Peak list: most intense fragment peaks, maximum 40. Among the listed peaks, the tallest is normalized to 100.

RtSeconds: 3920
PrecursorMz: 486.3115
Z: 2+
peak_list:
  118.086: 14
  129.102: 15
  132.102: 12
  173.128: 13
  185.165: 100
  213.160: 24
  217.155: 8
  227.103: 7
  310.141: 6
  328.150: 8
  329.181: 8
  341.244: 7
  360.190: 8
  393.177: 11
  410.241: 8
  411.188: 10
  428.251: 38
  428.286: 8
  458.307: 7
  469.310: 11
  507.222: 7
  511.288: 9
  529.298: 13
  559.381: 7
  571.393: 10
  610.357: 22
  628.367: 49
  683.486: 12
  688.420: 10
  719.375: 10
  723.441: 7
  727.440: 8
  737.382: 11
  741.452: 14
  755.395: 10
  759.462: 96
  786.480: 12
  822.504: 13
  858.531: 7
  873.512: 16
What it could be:
1. LVAEKVTVI: 99%
PTMs: none | Intensity explained: 52% | Cleavages seen: 6 of 8 | Neutral mass: 970.608 Da
Ions assigned: a2 = 185.165, y7 = 759.462, internal VAEK = 428.251, b2 = 213.160, b7 = 741.452, b8-H2O = 822.504, y1 = 132.102, y6 = 688.420, internal AEK = 329.181, internal KVTV = 428.286, y5 = 559.381, b7-H2O = 723.441, y8 = 858.531

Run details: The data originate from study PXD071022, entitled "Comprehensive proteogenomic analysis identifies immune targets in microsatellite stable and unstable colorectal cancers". Sample organism: Homo sapiens. Sample details: material: primary tumor tissue (colon); clinical group: colorectal adenocarcinoma; extract: HLA class I peptides (W6/32 immunoprecipitation). Digestion protocol: none (no protease). Data acquired on Orbitrap Ascend.